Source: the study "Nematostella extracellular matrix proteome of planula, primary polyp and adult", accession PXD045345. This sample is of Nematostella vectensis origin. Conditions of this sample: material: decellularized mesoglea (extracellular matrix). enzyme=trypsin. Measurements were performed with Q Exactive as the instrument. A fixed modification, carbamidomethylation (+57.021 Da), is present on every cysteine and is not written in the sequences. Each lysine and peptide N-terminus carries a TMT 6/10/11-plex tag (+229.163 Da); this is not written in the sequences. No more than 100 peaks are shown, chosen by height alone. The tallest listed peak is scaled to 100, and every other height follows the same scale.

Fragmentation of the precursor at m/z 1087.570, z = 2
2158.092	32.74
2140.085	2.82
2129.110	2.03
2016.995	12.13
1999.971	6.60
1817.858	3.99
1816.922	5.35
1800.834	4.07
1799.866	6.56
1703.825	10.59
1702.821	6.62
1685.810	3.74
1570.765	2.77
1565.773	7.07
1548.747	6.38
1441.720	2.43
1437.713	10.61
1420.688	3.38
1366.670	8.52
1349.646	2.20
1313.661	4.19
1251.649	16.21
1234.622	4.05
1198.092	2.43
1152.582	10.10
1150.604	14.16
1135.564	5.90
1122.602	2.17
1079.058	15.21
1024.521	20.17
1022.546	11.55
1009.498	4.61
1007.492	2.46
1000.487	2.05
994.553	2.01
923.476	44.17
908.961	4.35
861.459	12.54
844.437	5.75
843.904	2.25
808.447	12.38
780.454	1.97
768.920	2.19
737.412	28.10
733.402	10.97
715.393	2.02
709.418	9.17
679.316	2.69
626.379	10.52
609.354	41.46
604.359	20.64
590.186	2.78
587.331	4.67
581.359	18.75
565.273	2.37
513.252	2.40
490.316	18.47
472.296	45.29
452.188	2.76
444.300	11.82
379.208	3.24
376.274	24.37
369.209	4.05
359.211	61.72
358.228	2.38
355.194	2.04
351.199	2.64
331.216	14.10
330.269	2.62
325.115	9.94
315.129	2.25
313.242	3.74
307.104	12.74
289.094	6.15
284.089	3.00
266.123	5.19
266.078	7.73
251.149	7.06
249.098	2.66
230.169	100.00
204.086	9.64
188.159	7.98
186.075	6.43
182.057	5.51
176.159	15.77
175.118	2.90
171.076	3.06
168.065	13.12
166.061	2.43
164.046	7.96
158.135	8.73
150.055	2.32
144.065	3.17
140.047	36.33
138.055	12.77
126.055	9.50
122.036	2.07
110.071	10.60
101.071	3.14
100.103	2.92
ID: ELHQADVQYQENNK
ID confidence: 0.99
Modified residues: only the fixed ones
Chemical formula: C88[13C]8H150N24[15N]2O31
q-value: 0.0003
Organism: Nematostella vectensis
Observed mass: 2173.125 Da
Assignments: imm Q (101.071); imm H (110.071); cleaved tag (230.169); LH internal (251.149); HQ internal (266.123); QAD internal (315.129); a1 (331.216); b1 (359.211); y1 (376.274); LHQ internal (379.208); a2 (444.300); HQAD internal (452.188); b2 (472.296); y2 (490.316); a3 (581.359); y3-NH3 (587.331); y3 (604.359); b3 (609.354); a4 (709.418); y4-H2O (715.393); y4 (733.402); b4 (737.412); a5 (780.454); b5 (808.447); y5-NH3 (844.437); y5 (861.459); b6 (923.476); a7 (994.553); y6-NH3 (1007.492); b7 (1022.546); y6 (1024.521); parent-NH3^2+ (1079.058); a8 (1122.602); y7-NH3 (1135.564); b8 (1150.604); y7 (1152.582); y8-NH3 (1234.622); y8 (1251.649); b9 (1313.661); y9-NH3 (1349.646); y9 (1366.670); y10-NH3 (1420.688); y10 (1437.713); b10 (1441.720); y11-NH3 (1548.747); y11 (1565.773); b11 (1570.765); y12-NH3 (1685.810); y12 (1702.821); y12 iso1 (1703.825)